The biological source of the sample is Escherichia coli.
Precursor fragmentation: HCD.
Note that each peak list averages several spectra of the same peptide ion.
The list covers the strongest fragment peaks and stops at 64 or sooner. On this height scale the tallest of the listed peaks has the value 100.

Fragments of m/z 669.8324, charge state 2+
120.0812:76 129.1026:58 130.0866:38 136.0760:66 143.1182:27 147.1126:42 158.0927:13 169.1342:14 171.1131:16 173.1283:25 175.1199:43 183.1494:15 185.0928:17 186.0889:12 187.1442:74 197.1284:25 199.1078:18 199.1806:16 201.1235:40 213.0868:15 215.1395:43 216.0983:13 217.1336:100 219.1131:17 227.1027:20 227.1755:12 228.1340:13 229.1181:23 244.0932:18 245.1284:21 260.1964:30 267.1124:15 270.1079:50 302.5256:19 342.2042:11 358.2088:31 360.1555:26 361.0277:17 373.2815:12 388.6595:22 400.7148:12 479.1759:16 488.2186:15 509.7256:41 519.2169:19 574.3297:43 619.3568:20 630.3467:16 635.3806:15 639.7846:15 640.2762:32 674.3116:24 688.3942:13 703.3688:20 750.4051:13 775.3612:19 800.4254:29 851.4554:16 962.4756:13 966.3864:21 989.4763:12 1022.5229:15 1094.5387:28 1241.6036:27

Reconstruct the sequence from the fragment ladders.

From precursor m/z 669.8324 and charge 2+, the neutral mass comes to 1337.650 Da.

y series read C-terminus first; origin at water plus a proton (19.018):
y1 147.1126: +128.0948 = K
y2 260.1964: +113.0838 = L/I
y3 373.2815: +113.0851 = L/I
y5 635.3806: +262.0991 = tentatively D + F, or M + M, order unknown
y6 750.4051: +115.0245 = D
y7 851.4554: +101.0503 = T
y9 1094.5387: +243.0833 = tentatively D + Q, or E + N, or G + W, order unknown
y10 1241.6036: +147.0649 = F
Going from the last y ion to the whole peptide (MH+): 97.05 = P

The b series is read from the N-terminus and starts from a proton (1.007):
b2 245.1284: +244.1211 = tentatively F + P, or L/I + M, order unknown
b3 360.1555: +115.0271 = D
b4 488.2186: +128.0631 = Q
b? 966.3864: +478.1678 = a stretch that the mass alone does not identify
Final b -> MH+ less water: 354.26 = a stretch that the mass alone does not identify

Putting the steps together: PFDQTD{262.0991}LLK. This is not a full sequence. Each L may be isoleucine.

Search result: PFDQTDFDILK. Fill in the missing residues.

The gap of 262.0991 is FD, calculated 262.095.
Whole peptide: calculated 1337.650 Da, measured 1337.650.

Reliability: confident
Peak assignments: y1 at 147.1126, y2 at 260.1964, y3 at 373.2815, y5 at 635.3806, y6 at 750.4051, y7 at 851.4554, y9 at 1094.5387, y10 at 1241.6036, b2 at 245.1284, b3 at 360.1555, b4 at 488.2186, b8 at 966.3864, y1-H2O at 129.1026, y1-NH3 at 130.0866, y8-NH3 at 962.4756, a2 at 217.1336, internal-DIL at 342.2042, internal-TDFD at 479.1759, Imm-F at 120.0812